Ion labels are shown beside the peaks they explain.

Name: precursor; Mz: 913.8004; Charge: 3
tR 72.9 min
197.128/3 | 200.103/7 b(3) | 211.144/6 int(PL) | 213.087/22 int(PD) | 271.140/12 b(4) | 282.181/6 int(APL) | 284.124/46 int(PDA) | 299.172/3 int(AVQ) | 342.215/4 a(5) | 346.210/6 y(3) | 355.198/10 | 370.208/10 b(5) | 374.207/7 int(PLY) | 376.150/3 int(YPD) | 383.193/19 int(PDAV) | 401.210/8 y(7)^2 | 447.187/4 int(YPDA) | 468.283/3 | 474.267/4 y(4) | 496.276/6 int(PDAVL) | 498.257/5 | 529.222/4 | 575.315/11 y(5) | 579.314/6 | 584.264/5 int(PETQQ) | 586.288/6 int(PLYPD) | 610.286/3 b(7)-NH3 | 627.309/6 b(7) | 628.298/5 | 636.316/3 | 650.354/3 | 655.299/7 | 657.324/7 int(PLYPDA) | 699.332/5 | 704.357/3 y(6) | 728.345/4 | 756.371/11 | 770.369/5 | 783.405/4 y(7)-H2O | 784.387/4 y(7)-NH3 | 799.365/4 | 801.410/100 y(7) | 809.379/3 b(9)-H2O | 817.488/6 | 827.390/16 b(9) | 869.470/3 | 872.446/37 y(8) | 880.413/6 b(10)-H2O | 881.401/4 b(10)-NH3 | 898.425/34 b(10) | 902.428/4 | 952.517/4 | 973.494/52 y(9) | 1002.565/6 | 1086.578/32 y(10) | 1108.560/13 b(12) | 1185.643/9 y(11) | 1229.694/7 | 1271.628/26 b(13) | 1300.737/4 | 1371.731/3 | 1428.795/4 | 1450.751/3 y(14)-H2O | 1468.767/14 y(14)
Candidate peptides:
  GAAAVQEEAAPLYPDAVLTAPETQQAK	very high
PTMs: none
Chemical formula: C120H191N31O42
Backbone bonds with an ion: 17 of 26
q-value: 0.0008
Protein match: Mitochondrial Processing Peptidase beta subunit (MPP, D8LCM5)
Protein positions: 35-61
Peptide ends: one end was not made by the enzyme

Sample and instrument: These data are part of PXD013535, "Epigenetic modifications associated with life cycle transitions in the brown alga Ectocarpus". The biological source of the sample is Ectocarpus siliculosus. Experimental condition: strain: Ec32; material: histones from isolated nuclei; extract: acid-extracted histones, SDS-PAGE gel band, protease digest. enzyme=trypsin. Data were collected with HCD fragmentation on Q Exactive HF-X.